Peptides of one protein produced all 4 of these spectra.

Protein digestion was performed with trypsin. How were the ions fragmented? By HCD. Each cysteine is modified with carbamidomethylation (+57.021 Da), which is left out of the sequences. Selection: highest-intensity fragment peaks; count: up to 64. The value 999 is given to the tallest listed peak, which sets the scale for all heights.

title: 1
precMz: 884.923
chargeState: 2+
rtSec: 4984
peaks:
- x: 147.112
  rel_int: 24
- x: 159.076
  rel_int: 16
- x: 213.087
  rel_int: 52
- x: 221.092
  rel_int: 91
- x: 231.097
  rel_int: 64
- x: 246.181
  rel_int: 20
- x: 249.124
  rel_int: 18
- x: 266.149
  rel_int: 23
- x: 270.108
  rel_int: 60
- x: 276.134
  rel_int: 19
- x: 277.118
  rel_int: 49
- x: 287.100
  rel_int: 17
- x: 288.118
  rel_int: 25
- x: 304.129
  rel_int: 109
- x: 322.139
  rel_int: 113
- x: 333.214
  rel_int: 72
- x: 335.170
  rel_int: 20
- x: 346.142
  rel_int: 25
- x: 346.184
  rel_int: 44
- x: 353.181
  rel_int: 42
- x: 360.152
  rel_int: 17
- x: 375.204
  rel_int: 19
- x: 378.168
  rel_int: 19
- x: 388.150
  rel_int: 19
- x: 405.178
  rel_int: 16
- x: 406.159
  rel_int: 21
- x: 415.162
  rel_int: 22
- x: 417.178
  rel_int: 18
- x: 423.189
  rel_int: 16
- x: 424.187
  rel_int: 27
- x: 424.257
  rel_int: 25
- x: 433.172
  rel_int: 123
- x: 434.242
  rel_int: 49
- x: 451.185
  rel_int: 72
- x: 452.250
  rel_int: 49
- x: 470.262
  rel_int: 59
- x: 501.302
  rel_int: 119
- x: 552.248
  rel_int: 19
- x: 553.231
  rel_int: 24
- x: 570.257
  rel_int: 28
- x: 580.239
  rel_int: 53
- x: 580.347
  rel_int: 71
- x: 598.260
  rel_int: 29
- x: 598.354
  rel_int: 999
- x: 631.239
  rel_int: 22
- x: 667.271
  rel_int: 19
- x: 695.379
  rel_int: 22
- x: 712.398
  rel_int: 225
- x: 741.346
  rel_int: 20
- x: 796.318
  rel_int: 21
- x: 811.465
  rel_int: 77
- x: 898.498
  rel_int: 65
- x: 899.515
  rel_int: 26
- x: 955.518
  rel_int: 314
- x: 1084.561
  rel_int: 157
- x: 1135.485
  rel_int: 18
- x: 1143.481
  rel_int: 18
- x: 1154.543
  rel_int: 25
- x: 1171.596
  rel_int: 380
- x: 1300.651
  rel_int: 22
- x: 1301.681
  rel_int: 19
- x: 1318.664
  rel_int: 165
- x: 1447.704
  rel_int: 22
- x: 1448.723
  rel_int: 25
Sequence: YGTEFSEGSVNPPASVK (prob. 0.99)
Peak annotations: 147.112 y1, 159.076 internal GT, 213.087 internal TE-H2O, 221.092 b2, 231.097 internal TE, 246.181 y2, 249.124 internal EF-CO, 266.149 internal PPA, 270.108 internal GTE-H2O, 277.118 internal EF, 288.118 internal GTE, 304.129 b3-H2O, 322.139 b3, 333.214 y3, 353.181 internal PPAS, 360.152 internal TEF-H2O, 378.168 internal TEF, 423.189 a4, 433.172 b4-H2O, 451.185 b4, 452.250 internal PPASV, 501.302 y5, 580.239 b5-H2O, 580.347 y6-H2O, 598.354 y6, 667.271 b6-H2O, 712.398 y7, 796.318 b7-H2O, 811.465 y8, 898.498 y9, 955.518 y10, 1084.561 y11, 1171.596 y12, 1300.651 y13-H2O, 1318.664 y13, 1447.704 y14

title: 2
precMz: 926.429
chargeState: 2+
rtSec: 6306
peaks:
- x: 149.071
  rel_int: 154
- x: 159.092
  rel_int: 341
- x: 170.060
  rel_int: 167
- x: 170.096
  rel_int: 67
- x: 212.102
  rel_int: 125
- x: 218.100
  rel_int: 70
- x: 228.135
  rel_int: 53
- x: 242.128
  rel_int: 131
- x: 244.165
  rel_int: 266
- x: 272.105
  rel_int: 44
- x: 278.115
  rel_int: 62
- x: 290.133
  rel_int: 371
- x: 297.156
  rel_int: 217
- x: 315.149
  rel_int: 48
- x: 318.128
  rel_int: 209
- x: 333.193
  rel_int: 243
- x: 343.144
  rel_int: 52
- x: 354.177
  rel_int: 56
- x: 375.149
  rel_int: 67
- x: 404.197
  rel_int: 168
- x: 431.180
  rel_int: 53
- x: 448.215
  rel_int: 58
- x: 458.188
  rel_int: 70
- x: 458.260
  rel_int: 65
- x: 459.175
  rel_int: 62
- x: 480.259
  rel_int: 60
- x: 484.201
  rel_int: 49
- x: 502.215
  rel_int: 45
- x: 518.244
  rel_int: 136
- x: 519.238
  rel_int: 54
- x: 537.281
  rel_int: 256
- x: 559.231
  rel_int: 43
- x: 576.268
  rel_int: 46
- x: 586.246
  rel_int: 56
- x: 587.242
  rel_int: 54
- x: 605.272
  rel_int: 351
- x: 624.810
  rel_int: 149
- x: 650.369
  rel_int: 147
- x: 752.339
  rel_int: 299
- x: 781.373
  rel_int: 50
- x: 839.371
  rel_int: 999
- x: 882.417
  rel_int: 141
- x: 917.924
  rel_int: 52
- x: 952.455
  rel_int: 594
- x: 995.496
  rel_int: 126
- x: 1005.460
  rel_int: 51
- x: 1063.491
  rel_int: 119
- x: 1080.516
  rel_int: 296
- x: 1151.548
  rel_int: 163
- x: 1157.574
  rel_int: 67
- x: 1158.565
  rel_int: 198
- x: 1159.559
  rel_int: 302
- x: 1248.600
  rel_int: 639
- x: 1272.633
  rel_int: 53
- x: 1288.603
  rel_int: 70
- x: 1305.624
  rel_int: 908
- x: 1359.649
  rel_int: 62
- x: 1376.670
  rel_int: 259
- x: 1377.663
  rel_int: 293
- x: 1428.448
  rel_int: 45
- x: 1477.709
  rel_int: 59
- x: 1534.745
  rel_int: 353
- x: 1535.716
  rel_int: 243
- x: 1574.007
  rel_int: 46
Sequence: WMGTAGPAQISFSNCPK (prob. 0.99)
Peak annotations: 159.092 imm. W, 244.165 y2, 290.133 a2, 297.156 internal PAQ, 318.128 b2, 354.177 internal GPAQ, 375.149 b3, 404.197 y3, 458.188 b4-H2O, 518.244 y4, 586.246 b6-H2O, 605.272 y5, 624.810 y11++, 752.339 y6, 839.371 y7, 917.924 prec-NH3++, 952.455 y8, 1063.491 y9-NH3, 1080.516 y9, 1151.548 y10, 1248.600 y11, 1288.603 y12-NH3, 1305.624 y12, 1359.649 y13-NH3, 1376.670 y13, 1377.663 y13 isotope, 1477.709 y14, 1534.745 y15

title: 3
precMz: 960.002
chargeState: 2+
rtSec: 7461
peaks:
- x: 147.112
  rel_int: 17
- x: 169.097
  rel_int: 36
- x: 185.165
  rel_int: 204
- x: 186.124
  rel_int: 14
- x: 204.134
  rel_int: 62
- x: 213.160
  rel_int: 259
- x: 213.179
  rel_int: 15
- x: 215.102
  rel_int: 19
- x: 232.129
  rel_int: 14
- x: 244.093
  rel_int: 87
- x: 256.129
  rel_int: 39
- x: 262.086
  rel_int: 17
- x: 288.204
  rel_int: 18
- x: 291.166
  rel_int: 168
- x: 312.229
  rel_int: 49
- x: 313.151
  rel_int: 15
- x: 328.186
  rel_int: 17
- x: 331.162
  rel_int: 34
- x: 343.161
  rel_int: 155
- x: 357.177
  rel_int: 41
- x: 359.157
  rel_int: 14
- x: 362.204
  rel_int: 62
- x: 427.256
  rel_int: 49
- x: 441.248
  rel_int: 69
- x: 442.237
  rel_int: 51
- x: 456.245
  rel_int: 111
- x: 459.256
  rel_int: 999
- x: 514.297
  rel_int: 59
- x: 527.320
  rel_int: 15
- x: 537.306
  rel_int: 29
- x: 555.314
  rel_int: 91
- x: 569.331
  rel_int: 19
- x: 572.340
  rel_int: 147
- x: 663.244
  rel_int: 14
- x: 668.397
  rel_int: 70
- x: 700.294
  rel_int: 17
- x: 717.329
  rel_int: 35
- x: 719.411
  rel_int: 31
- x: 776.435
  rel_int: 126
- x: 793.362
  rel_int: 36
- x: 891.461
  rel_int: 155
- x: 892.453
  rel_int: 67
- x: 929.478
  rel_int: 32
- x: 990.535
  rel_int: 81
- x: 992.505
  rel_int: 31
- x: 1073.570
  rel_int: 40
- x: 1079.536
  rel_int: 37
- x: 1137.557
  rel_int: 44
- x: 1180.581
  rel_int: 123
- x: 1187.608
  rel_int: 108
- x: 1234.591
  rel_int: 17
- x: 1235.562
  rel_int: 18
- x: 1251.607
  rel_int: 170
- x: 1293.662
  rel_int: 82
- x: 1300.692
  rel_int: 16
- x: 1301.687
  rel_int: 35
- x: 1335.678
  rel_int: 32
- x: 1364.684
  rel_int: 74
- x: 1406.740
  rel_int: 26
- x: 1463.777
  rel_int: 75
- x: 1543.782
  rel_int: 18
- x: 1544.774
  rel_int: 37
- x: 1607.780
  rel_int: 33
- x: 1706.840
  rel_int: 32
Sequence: VIVDQINM(+15.99)VDGFLPASGK (prob. 0.99)
Peak annotations: 147.112 y1, 169.097 internal PA, 185.165 a2, 186.124 y2-H2O, 204.134 y2, 213.160 b2, 215.102 internal VD, 244.093 internal DQ, 256.129 internal PAS, 262.086 internal NM(+15.99), 291.166 y3, 312.229 b3, 313.151 internal PASG, 328.186 internal IVD, 343.161 internal VDQ, 357.177 internal DQI, 362.204 y4, 427.256 b4, 441.248 y5-H2O, 456.245 internal IVDQ, 459.256 y5, 527.320 a5, 537.306 b5-H2O, 555.314 b5, 572.340 y6, 668.397 b6, 719.411 y7, 776.435 y8, 891.461 y9, 929.478 b8, 990.535 y10, 1073.570 y11-CH4SO, 1137.557 y11, 1187.608 y12-CH4SO, 1234.591 y12-NH3, 1251.607 y12, 1300.692 y13-CH4SO, 1364.684 y13, 1543.782 y15-CH4SO, 1607.780 y15, 1706.840 y16

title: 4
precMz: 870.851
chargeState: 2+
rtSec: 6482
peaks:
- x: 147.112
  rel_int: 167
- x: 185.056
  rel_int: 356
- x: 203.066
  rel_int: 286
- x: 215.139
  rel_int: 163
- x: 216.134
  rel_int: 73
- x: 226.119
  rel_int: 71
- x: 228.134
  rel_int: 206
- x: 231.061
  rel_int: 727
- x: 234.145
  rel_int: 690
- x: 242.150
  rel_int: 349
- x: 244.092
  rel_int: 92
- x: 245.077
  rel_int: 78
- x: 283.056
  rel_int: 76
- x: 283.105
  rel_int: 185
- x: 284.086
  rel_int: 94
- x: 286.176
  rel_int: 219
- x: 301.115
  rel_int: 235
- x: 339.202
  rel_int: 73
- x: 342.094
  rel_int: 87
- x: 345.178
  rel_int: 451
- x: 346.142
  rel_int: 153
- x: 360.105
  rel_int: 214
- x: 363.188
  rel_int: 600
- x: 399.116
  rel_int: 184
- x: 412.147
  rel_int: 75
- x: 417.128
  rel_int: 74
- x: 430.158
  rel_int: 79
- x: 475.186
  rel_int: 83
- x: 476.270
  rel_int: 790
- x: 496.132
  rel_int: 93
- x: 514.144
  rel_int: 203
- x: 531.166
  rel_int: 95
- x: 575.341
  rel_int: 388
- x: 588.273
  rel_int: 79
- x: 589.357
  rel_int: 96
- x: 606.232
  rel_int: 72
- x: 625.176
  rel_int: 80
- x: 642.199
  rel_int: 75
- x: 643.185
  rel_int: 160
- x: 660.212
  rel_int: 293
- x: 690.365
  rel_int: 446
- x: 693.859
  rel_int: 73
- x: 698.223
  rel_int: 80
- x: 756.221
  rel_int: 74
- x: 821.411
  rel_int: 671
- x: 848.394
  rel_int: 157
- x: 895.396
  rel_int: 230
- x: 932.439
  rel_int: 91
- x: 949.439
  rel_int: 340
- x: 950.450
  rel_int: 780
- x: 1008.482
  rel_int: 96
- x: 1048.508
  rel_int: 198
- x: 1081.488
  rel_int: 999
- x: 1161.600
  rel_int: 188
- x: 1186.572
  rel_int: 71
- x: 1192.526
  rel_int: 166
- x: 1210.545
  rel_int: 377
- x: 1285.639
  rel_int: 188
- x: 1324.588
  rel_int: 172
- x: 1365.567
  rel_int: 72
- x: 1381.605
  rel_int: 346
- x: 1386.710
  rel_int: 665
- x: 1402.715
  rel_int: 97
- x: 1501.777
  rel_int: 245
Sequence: DDEGNEMEMDVIESK (prob. 0.99)
Peak annotations: 147.112 y1, 203.066 a2, 216.134 y2-H2O, 231.061 b2, 234.145 y2, 244.092 internal NE, 245.077 internal DE, 283.105 internal EGN-H2O, 301.115 internal EGN, 342.094 b3-H2O, 345.178 y3-H2O, 346.142 internal MDV, 360.105 b3, 363.188 y3, 399.116 b4-H2O, 417.128 b4, 430.158 internal EGNE, 475.186 internal EMDV, 476.270 y4, 514.144 b5-NH3, 531.166 b5, 575.341 y5, 642.199 b6-H2O, 643.185 b6-NH3, 660.212 b6, 690.365 y6, 821.411 y7, 932.439 y8-H2O, 950.450 y8, 1081.488 y9, 1192.526 y10-H2O, 1210.545 y10, 1324.588 y11, 1381.605 y12

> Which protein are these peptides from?
Uncharacterized protein (B9G79_07195, A0A1Z3N7B4, Bdellovibrio bacteriovorus).

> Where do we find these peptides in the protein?
WMGTAGPAQISFSNCPK (61-77), VIVDQINMVDGFLPASGK (78-95), YGTEFSEGSVNPPASVK (118-134), DDEGNEMEMDVIESK (135-149).

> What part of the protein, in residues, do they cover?
67 of its 156 residues (43%).